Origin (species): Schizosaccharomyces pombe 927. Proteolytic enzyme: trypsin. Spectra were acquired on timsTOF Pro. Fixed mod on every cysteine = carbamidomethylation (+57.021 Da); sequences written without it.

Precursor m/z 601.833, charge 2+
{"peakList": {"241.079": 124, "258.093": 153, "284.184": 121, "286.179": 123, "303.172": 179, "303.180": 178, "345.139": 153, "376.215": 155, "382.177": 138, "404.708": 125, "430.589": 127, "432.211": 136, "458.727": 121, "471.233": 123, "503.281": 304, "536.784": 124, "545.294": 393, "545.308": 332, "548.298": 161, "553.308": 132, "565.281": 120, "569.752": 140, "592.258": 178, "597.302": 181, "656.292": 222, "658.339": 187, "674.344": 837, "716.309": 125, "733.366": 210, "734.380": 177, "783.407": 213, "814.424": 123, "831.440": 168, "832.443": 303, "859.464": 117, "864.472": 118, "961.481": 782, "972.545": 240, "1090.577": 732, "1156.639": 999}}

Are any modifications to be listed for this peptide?
Nope.

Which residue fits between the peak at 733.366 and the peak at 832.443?
Measured gap 99.077 versus residue mass 99.068: a match to valine (V).

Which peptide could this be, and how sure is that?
{"IKEVTENLEK": "99%"}

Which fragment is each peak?
b5^2 (286.18), internal-TEN (345.14), y4 (503.28), y9-NH3^2 (536.78), y9^2 (545.29), y6 (733.37), b7 (814.42), y7 (832.44), y8 (961.48)

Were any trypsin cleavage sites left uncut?
Missed after K2; count 1.

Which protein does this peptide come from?
Uncharacterized J domain-containing protein C4H3.01 (SPAC4H3.01, Q10209), residues 177 to 186.

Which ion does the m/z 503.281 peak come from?
m/z 503.281 is labelled y4, which refers to the last 4 residues (NLEK), charge 1+.